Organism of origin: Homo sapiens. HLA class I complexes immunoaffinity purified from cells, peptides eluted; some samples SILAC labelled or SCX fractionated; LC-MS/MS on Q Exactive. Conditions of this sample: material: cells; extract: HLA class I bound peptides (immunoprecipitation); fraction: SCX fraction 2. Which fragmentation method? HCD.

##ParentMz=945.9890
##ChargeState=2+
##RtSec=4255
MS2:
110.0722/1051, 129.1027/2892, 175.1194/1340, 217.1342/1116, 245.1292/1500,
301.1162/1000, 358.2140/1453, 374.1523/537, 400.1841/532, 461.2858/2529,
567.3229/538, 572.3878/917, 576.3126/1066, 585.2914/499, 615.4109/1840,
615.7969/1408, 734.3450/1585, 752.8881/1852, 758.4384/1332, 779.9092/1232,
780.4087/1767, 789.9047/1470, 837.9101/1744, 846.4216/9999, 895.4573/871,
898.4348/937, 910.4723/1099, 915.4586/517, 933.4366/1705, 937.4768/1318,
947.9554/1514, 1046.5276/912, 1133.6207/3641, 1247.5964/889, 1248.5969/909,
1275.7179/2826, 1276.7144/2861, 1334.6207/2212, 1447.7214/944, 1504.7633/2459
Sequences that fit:
  AKPFLSNSLGGQDDTRGK (prob. 99%)
Molecular formula: C80H131N25O28 | Calculated mass: 1889.9595 Da | Error: +2.1 ppm | Matched intensity: 48% | Bonds covered: 9 of 17
Identified fragments:
129.1027: y1-H2O
301.1162: internal-GQD
358.2140: internal-PFL
461.2858: y4
576.3126: y5
615.7969: y12-NH3^2
837.9101: y16-NH3^2
846.4216: y16^2
910.4723: y17^2
933.4366: y9
937.4768: precursor-NH3^2
1046.5276: y10
1247.5964: y12
1248.5969: y12 iso1
1334.6207: y13
1447.7214: y14